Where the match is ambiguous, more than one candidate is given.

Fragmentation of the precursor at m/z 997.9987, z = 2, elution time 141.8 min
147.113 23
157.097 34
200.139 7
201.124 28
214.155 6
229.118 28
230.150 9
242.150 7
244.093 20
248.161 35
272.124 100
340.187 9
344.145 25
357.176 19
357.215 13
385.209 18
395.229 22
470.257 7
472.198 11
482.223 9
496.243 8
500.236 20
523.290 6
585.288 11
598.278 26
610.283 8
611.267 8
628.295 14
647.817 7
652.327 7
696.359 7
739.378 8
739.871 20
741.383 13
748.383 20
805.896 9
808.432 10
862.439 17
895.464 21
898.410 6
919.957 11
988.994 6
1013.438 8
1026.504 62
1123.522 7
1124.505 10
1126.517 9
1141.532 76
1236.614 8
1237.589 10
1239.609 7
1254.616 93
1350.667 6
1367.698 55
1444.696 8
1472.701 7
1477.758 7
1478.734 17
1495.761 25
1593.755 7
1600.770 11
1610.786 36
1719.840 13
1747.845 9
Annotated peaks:
y1 +K 147.113
y2 +T 248.161
y3 +F 395.229
y4 +Q 523.290
y5 +E 652.327
y6 +R 808.432
y7 +S 895.464
y8 +M 1026.504
y9 +D 1141.532
y10 +L 1254.616
y11 +L 1367.698
y12 +Q 1495.761
y12²⁺ 748.383
y13 +D 1610.786
y13²⁺ 805.896
y14²⁺ +L 862.439
y15²⁺ +D 919.957
b2 +GV 157.097
b3 +D 272.124
b4 +L 385.209
b5 +D 500.236
b6 +Q 628.295
b7 +L 741.383
b13 1472.701
b14 +Q 1600.770
b15 +F 1747.845
y2-H2O 230.150
y9-H2O 1123.522
y9-NH3 1124.505
y10-H2O 1236.614
y10-NH3 1237.589
y11-NH3 1350.667
y12-H2O 1477.758
y12-NH3 1478.734
y12-H2O²⁺ 739.378
y12-NH3²⁺ 739.871
y13-NH3 1593.755
b5-H2O 482.223
b6-H2O 610.283
b6-NH3 611.267
a4 357.215
a15 1719.840
precursor-H2O²⁺ 988.994
internal-DL-CO 201.124
internal-QL-CO 214.155
internal-DL 229.118
internal-QL 242.150
internal-DQ 244.093
internal-DLD 344.145
internal-LDQ 357.176
Leading candidate: GVDLDQLLDMSREQFTK, 0.99
Precursor mass error: +2.5 ppm; Explained intensity: 89%; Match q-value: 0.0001; Source protein: Small ribosomal subunit protein uS19 (rps-15, Q9XVP0); Location: 25-41; Measured neutral mass: 1993.983 Da

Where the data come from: Species in the dataset: Caenorhabditis elegans and Homo sapiens. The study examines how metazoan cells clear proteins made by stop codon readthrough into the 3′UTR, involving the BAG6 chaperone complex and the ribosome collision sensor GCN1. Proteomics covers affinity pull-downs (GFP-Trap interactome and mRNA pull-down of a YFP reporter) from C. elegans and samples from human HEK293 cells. Worm lysates were used for GFP-Trap or UV-crosslinked biotinylated-probe mRNA pull-down. Bound proteins were digested on-bead with the iST kit (trypsin) and measured label-free on a Q Exactive HF. Protein cleavage by trypsin. Mass spectrometer Q Exactive HF, fragmentation HCD.